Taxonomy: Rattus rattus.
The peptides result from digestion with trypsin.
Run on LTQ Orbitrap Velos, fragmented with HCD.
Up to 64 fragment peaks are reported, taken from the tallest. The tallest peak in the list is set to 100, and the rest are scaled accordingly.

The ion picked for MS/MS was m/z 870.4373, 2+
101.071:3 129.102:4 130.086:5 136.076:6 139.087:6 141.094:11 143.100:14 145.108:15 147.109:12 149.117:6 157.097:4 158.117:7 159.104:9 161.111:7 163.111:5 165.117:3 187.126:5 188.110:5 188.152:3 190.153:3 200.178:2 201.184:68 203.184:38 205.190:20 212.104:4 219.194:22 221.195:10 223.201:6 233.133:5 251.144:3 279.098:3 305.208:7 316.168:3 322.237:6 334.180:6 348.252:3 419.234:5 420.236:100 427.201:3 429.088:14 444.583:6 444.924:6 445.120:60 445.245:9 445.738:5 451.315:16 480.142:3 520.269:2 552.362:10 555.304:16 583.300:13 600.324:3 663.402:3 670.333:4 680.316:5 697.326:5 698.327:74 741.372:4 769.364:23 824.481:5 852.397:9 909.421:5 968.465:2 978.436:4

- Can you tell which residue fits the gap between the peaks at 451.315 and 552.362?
  Difference 101.047, in line with threonine (T) (residue mass 101.048).

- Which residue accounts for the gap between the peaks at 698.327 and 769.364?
  Peak-to-peak difference 71.037; matches alanine (A), residue mass 71.037.

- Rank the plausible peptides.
  (+304.21)-DYDAM(+15.99)GSQTK(+304.21)
ID confidence: 99%
Other contenders: none in contention

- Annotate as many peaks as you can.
  451.32	y1
552.36	y2
824.48	y5
420.24	b1
583.30	b2
698.33	b3
769.36	b4
663.40	y3-NH3
680.32	b3-H2O
852.40	b5-CH4SO
909.42	b6-CH4SO
555.30	a2
670.33	a3
741.37	a4
101.07	immonium Q
136.08	immonium Y
305.21	cleaved tag

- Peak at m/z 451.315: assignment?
  Peak at m/z 451.315, assigned y1: the last residue (K), charge 1+.

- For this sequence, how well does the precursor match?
  Using the theoretical m/z of 870.4401, one obtains an error of -3.3 ppm.

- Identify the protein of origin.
  RuvB-like helicase (Ruvbl2, A0A8I6AAZ0, Rattus norvegicus), residues 211 to 220.